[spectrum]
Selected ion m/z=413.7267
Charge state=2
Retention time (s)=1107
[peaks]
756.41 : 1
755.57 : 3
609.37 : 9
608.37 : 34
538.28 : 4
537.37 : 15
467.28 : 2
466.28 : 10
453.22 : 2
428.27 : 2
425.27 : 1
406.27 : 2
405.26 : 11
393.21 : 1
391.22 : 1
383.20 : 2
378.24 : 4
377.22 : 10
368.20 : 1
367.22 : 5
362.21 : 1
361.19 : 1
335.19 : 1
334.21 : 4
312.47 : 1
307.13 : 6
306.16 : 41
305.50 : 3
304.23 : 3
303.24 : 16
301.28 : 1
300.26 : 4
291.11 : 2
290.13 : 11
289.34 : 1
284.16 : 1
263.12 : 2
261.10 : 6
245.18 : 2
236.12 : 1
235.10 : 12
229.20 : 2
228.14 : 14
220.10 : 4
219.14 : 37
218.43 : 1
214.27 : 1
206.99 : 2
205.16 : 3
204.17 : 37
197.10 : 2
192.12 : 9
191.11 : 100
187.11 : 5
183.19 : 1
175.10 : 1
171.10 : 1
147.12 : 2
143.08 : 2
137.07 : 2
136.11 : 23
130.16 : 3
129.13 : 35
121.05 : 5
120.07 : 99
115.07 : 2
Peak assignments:
  120.07 Imm-F
  136.11 Imm-Y
  187.11 y2-NH3
  191.11 a2
  204.17 y2
  219.14 b2
  290.13 b3
  303.24 y3
  466.28 y4
  467.28 y4 iso1
  537.37 y5
  538.28 y5 iso1
  608.37 y6
  609.37 y6 iso1
  755.57 y7
  756.41 y7 iso1
Shortlist: {"AFAAYVKG": "confident"}
Calculated mass: 825.4385 Da; Error: +0.4 ppm; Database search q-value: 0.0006; Protein: Hemerythrin-like metal-binding protein (Ccel_0173, B8I4K7); Position in protein: 125-132; Species: Ruminiclostridium cellulolyticum; Measured neutral mass: 825.439 Da; Order not shown by the fragments: K7-G8

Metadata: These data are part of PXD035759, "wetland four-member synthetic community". Experimental condition: organism: Ruminiclostridium cellulolyticum + Desulfovibrio vulgaris + Methanospirillum hungatei + Methanosaeta concilii; strain: H10 + Hildenborough + JF-1 + GP6; material: cells (quad-culture cell pellet); medium: modified VM medium with 10 g/L cellulose. Protease for the digest: trypsin. The peptide ions were fragmented by HCD; the mass spectrometer was LTQ Orbitrap Elite. MS2 resolution: low (0.5 m/z tolerance).